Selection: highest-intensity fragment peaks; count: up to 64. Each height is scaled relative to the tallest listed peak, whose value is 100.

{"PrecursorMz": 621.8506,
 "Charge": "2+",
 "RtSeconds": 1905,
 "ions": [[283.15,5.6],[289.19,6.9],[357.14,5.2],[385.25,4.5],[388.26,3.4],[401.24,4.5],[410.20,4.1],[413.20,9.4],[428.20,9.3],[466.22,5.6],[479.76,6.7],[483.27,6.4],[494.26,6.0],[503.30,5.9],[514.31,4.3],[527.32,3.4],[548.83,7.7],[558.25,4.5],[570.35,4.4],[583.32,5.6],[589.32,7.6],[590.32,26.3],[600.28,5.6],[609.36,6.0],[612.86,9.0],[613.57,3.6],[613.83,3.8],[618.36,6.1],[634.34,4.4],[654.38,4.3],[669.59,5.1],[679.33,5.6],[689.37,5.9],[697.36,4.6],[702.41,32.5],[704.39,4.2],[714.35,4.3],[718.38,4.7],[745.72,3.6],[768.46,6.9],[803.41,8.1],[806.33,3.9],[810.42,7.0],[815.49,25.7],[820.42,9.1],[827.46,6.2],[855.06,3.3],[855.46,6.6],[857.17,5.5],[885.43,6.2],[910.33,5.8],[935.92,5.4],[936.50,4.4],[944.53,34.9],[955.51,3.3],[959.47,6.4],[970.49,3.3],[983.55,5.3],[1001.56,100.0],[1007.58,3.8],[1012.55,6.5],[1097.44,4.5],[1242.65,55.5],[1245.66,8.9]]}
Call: AGIGELISNVAAK
Certainty: 99%
Mods: none; Monoisotopic mass: 1241.6980 Da; Precursor mass error: -9.1 ppm; Matched intensity: 44%; Cleavages seen: 7 of 12; Precursor neutral mass: 1241.687 Da
Identified fragments: 289.19 is y3, 388.26 is y4, 410.20 is b5-18, 428.20 is b5, 548.83 is y11-18(2+), 589.32 is y6, 612.86 is parent-18(2+), 654.38 is b7, 702.41 is y7, 815.49 is y8, 855.46 is b9, 936.50 is b10-18, 944.53 is y9, 983.55 is y10-18, 1001.56 is y10

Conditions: The biological material was derived from Periconia digitata. The sample: strain: Y3 (CNCM I-4278); material: mycelium. Protease used: trypsin. The mass spectrometer used for acquisition was timsTOF Pro.